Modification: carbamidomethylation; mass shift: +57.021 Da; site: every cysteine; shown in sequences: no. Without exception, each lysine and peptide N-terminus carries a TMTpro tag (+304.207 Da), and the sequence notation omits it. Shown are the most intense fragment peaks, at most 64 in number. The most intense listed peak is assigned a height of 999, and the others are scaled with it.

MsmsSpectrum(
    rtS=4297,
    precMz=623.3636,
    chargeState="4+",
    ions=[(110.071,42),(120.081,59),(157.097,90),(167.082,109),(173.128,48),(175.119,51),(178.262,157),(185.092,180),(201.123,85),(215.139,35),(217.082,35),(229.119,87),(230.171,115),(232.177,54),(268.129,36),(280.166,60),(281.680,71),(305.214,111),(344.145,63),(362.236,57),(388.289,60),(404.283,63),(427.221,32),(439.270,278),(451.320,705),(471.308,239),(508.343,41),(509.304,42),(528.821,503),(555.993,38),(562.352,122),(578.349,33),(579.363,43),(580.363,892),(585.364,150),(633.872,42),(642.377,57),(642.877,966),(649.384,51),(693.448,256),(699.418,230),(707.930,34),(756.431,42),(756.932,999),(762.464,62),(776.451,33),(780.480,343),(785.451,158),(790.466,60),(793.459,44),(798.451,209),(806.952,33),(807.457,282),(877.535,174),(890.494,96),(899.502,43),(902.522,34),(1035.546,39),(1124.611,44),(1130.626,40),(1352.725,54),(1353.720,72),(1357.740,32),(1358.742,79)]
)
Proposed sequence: GFKDLDLDTPSIEK (confident, 99%)
PTMs: only the fixed ones; Formula: C94[13C]21H187N19[15N]6O34; Calculated monoisotopic mass: 2489.4199 Da; Source protein: Ryanodine receptor 2 (Ryr2, E9Q401); Taxon: Mus musculus; Observed mass: 2489.425 Da; Order not shown by the fragments: none
Assigned peaks: 120.08 Imm-F, 157.10 internal PS-CO, 167.08 internal PS-H2O, 173.13 internal SI-CO, 185.09 internal PS, 201.12 internal SI, 217.08 internal DT, 229.12 internal DL, 281.68 y2-H2O++, 305.21 intact tag, 344.15 internal DLD, 362.24 b1, 427.22 internal LDTP, 439.27 y5++, 451.32 y1, 471.31 b3++, 509.30 b2, 528.82 b4++, 562.35 y2-H2O, 580.36 y2, 585.36 b5++, 633.87 b6-H2O++, 642.88 b6++, 693.45 y3, 699.42 b7++, 756.93 b8++, 762.46 y4-H2O, 776.45 internal KDLD, 780.48 y4, 798.45 b9-H2O++, 807.46 b9++, 877.54 y5, 890.49 b11-H2O++, 899.50 b11++

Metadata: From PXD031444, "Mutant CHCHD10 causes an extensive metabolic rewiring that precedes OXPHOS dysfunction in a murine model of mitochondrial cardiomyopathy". Organism(s): Mus musculus. Conditions of this sample: material: heart. Proteins were proteolysed with trypsin. Fragmentation: HCD; instrument: Orbitrap Fusion Lumos.